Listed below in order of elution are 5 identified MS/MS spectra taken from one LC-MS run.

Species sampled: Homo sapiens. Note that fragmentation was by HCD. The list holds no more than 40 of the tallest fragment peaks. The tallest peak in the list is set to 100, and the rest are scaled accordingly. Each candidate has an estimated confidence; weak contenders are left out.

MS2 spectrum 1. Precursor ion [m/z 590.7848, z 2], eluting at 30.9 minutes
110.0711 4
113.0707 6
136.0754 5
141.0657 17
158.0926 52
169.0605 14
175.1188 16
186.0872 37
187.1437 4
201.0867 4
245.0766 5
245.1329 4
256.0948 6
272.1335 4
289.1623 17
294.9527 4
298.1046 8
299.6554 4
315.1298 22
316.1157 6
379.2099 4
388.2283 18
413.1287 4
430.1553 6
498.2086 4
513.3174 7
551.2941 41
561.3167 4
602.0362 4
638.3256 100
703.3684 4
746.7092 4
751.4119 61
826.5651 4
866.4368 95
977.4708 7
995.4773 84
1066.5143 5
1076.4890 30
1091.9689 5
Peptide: NAEDLSYVNR
Match confidence: 99%
Chemical formula: C49H77N15O19
Calculated mass: 1179.5520 Da
Bond coverage: 9 of 9
Observed mass: 1179.555 Da
Residues the ladder does not order: none
What each peak is: 175.1188 is y1 | 289.1623 is y2 | 388.2283 is y3 | 551.2941 is y4 | 638.3256 is y5 | 751.4119 is y6 | 866.4368 is y7 | 995.4773 is y8 | 1066.5143 is y9 | 186.0872 is b2 | 315.1298 is b3 | 430.1553 is b4 | 272.1335 is y2-NH3 | 977.4708 is y8-H2O | 169.0605 is b2-NH3 | 298.1046 is b3-NH3 | 413.1287 is b4-NH3 | 158.0926 is a2 | 201.0867 is internal-AE | 245.0766 is internal-ED | 316.1157 is internal-AED | 136.0754 is imm. Y

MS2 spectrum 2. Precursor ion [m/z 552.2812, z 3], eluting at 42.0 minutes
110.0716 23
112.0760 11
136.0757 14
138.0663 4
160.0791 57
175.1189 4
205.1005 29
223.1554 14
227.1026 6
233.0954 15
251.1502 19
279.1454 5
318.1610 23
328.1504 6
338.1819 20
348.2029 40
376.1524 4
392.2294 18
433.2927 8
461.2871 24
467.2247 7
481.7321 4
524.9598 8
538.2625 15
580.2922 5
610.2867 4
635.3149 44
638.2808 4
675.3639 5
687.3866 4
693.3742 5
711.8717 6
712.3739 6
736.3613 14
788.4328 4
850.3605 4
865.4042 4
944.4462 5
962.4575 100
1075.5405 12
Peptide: MTPLHIPETPAEYR
Match confidence: 99%
Chemical formula: C74H115N19O22S
Calculated mass: 1653.8185 Da
Bond coverage: 10 of 13
Observed mass: 1653.822 Da
Residues the ladder does not order: M1-T2, P3-H5
What each peak is: 175.1189 is y1 | 338.1819 is y2 | 467.2247 is y3 | 538.2625 is y4 | 635.3149 is y5 | 318.1610 is y5²⁺ | 736.3613 is y6 | 865.4042 is y7 | 962.4575 is y8 | 481.7321 is y8²⁺ | 1075.5405 is y9 | 711.8717 is y12²⁺ | 233.0954 is b2 | 580.2922 is b5 | 693.3742 is b6 | 944.4462 is y8-H2O | 675.3639 is b6-H2O | 205.1005 is a2 | 223.1554 is internal-LH-CO | 227.1026 is internal-PE | 251.1502 is internal-LH | 328.1504 is internal-PET | 348.2029 is internal-PLH | 461.2871 is internal-PLHI | 687.3866 is internal-PLHIPE | 110.0716 is imm. H | 136.0757 is imm. Y | 712.3739 is y12²⁺ iso1

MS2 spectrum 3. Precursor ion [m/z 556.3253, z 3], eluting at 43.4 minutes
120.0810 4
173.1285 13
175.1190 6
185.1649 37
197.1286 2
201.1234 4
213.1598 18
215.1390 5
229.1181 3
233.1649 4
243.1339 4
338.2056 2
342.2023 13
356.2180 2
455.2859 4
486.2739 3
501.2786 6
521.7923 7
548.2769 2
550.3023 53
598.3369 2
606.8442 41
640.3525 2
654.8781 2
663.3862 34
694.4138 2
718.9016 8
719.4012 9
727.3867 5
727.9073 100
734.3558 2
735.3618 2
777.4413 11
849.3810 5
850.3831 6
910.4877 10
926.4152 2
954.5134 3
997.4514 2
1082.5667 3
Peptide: LVELLGANLSRPTQR
Match confidence: 99%
Chemical formula: C72H127N23O22
Calculated mass: 1665.9526 Da
Bond coverage: 9 of 14
Observed mass: 1665.954 Da
Residues the ladder does not order: N8-R11, P12-Q14
What each peak is: 175.1190 is y1 | 501.2786 is y4 | 486.2739 is y8²⁺ | 521.7923 is y9²⁺ | 550.3023 is y10²⁺ | 606.8442 is y11²⁺ | 663.3862 is y12²⁺ | 727.9073 is y13²⁺ | 777.4413 is y14²⁺ | 213.1598 is b2 | 342.2023 is b3 | 455.2859 is b4 | 640.3525 is y5-NH3 | 727.3867 is y6-NH3 | 954.5134 is y8-NH3 | 1082.5667 is y10-NH3 | 598.3369 is y11-NH3²⁺ | 654.8781 is y12-NH3²⁺ | 718.9016 is y13-H2O²⁺ | 719.4012 is y13-NH3²⁺ | 185.1649 is a2 | 173.1285 is internal-LS-CO | 201.1234 is internal-LS | 215.1390 is internal-EL-CO | 229.1181 is internal-VE | 243.1339 is internal-EL | 338.2056 is internal-ELL-H2O | 356.2180 is internal-ELL

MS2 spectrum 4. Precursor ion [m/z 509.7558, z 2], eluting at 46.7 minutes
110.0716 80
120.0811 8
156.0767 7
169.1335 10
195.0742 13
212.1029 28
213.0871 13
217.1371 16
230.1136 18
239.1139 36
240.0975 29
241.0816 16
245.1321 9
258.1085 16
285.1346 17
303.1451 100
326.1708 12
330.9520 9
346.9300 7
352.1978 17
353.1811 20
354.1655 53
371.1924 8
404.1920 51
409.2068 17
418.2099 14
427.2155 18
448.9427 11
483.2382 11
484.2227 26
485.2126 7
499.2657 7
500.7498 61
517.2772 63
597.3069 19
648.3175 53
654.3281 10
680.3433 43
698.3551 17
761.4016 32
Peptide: QELMLTHF
Match confidence: 99%
Chemical formula: C46H71N11O13S
Calculated mass: 1017.4954 Da
Bond coverage: 6 of 7
Observed mass: 1017.497 Da
Residues the ladder does not order: Q1-E2
What each peak is: 303.1451 is y2 | 404.1920 is y3 | 517.2772 is y4 | 648.3175 is y5 | 761.4016 is y6 | 258.1085 is b2 | 371.1924 is b3 | 427.2155 is b7²⁺ | 285.1346 is y2-H2O | 499.2657 is y4-H2O | 240.0975 is b2-H2O | 241.0816 is b2-NH3 | 353.1811 is b3-H2O | 354.1655 is b3-NH3 | 484.2227 is b4-H2O | 597.3069 is b5-H2O | 698.3551 is b6-H2O | 418.2099 is b7-H2O²⁺ | 230.1136 is a2 | 500.7498 is parent-H2O²⁺ | 217.1371 is internal-LM-CO | 239.1139 is internal-TH | 245.1321 is internal-LM | 352.1978 is internal-LTH | 483.2382 is internal-MLTH | 110.0716 is imm. H | 120.0811 is imm. F

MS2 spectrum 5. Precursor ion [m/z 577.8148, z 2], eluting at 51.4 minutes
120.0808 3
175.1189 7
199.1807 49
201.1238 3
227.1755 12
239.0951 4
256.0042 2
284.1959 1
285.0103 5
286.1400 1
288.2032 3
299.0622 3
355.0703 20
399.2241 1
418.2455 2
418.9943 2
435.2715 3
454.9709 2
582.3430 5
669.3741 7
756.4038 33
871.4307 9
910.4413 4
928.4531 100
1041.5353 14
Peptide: LLGDSSFFLR
Match confidence: 99%
Chemical formula: C54H83N13O15
Calculated mass: 1153.6132 Da
Bond coverage: 9 of 9
Observed mass: 1153.615 Da
Residues the ladder does not order: none
What each peak is: 175.1189 is y1 | 288.2032 is y2 | 435.2715 is y3 | 582.3430 is y4 | 669.3741 is y5 | 756.4038 is y6 | 871.4307 is y7 | 928.4531 is y8 | 1041.5353 is y9 | 227.1755 is b2 | 284.1959 is b3 | 399.2241 is b4 | 418.2455 is y3-NH3 | 910.4413 is y8-H2O | 199.1807 is a2 | 286.1400 is internal-LGD | 120.0808 is imm. F